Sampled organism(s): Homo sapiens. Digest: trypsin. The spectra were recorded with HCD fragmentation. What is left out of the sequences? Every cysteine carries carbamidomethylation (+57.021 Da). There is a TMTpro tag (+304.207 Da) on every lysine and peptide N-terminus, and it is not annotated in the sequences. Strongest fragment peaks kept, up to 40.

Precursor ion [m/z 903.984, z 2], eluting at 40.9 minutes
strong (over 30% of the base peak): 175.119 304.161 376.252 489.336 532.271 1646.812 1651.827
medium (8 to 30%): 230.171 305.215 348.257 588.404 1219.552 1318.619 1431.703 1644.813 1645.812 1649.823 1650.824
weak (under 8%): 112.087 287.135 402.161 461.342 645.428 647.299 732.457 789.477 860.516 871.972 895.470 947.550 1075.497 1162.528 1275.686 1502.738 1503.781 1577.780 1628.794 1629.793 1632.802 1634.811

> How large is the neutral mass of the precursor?
Using (m/z − 1.00728) × 2, the mass is 1805.953 Da.

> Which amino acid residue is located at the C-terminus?
It is arginine (R).

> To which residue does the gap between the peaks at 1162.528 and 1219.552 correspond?
gap=57.024; residue=glycine (G); residue mass=57.021

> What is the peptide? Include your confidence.
ALVGSGASVNDLDER
Reliability: 0.99

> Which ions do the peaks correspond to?
112.087 -> immonium R-NH3, 175.119 -> y(1), 287.135 -> y(2)-NH3, 304.161 -> y(2), 305.215 -> intact tag, 348.257 -> a(1), 376.252 -> b(1), 402.161 -> y(3)-NH3, 461.342 -> a(2), 489.336 -> b(2), 532.271 -> y(4), 588.404 -> b(3), 645.428 -> b(4), 647.299 -> y(5), 732.457 -> b(5), 789.477 -> b(6), 860.516 -> b(7), 895.470 -> precursor-NH3 2+, 947.550 -> b(8), 1075.497 -> y(10), 1162.528 -> y(11), 1219.552 -> y(12), 1275.686 -> b(11), 1318.619 -> y(13), 1431.703 -> y(14), 1503.781 -> b(13)

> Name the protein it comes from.
Serine/threonine-protein phosphatase 6 regulatory ankyrin repeat subunit A (ANKRD28, O15084), residues 456 to 470.

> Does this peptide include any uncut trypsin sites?
No.